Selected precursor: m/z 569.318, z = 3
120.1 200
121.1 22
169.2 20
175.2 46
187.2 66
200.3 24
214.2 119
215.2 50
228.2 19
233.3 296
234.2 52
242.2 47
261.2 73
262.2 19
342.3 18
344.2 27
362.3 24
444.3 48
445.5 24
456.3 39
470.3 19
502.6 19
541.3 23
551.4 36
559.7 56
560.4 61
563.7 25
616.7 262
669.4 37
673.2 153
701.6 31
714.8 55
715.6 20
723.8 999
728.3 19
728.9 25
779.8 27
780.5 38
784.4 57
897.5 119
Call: FITIINNMLSDIRR, 99%
Monoisotopic mass: 1704.9345 Da
Intensity explained: 65%
Order not fixed by the main ion series: F1-I2, I5-D11, I12-R13
Peak identities:
- 120.1: immonium F
- 175.2: y(1)
- 233.3: a(2)
- 261.2: b(2)
- 344.2: b(3)-H2O
- 362.3: b(3)
- 444.3: y(3)
- 541.3: y(4)-H2O
- 616.7: y(10)++
- 673.2: y(11)++
- 723.8: y(12)++

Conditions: Sample source (organism): Salmonella phage SPN3US. The study asks whether mass spectrometry can characterise the proteome of the giant Salmonella phage SPN3US during liquid infection of Salmonella Typhimurium. Cultures were infected with phage or mock-infected with buffer and sampled at several time points after infection. Whole-cell proteins were separated by SDS-PAGE and each lane was cut into slices for LC-MS/MS. Peptides were generated by digestion with trypsin. The measurements were made on Orbitrap Fusion Lumos. Fragment tolerance: 0.5 m/z.